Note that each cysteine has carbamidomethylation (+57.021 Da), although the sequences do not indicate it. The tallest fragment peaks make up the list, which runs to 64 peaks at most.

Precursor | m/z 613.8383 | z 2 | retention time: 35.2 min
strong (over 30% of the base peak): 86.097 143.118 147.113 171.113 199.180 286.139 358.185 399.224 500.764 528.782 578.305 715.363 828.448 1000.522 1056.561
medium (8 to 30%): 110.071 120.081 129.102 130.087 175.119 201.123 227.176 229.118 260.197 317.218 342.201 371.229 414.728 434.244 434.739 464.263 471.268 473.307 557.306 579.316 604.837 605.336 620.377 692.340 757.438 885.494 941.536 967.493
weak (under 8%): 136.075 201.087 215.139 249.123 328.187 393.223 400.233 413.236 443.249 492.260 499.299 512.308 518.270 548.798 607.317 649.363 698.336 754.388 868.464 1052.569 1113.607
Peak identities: y1 +R = 175.119 | y3 +AF = 393.223 | y4 +A = 464.263 | y5 +N = 578.305 | y6 +H = 715.363 | y6^2 = 358.185 | y7 +L = 828.448 | y7^2 = 414.728 | y8 +L = 941.536 | y8^2 = 471.268 | y9 +D = 1056.561 | y9^2 = 528.782 | b2 +AV = 171.113 | b3 +D = 286.139 | b4 +L = 399.224 | b5 +L = 512.308 | b6 +H = 649.363 | y6-17 = 698.336 | b10-17^2 = 518.270 | a2 = 143.118 | a4 = 371.229 | int. DL-28 = 201.123 | int. DL = 229.118 | int. VDL = 328.187 | imm L/I = 86.097 | imm H = 110.071 | imm F = 120.081
Likeliest peptide: AVDLLHNAAFR
Estimated confidence: firm, 99%
Modifications: none | Elemental formula: C55H87N17O15 | Explained intensity: 58% | Bonds covered: 8 of 10 | Source protein: Cytochrome b-c1 complex subunit 2, mitochondrial (PSYICH_LOCUS1411, A0A9P0G6Y1) | Position in protein: 167-177 | Species: Psylliodes chrysocephalus | Measured neutral mass: 1225.662 Da | Order not shown by the fragments: A1-V2, A9-F10
Probable co-eluting peptide: LLDQHFGVGLK, 2+, precursor 613.85. Ions: y1 = 147.113 | b2 = 227.176 | y2 = 260.197 | y3 = 317.218 | b3 = 342.201 | y5 = 473.307 | b5 = 607.317 | y6 = 620.377 | b6 = 754.388 | y7 = 757.438 | y8 = 885.494 | b9 = 967.493 | y9 = 1000.522 | y10 = 1113.607

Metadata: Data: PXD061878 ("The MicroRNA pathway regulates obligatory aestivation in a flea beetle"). The biological material was derived from Psylliodes chrysocephalus. Experimental condition: material: whole body, adult females (pool of 4). The sample was digested using trypsin. Fragment spectra were generated by HCD and measured on Q Exactive.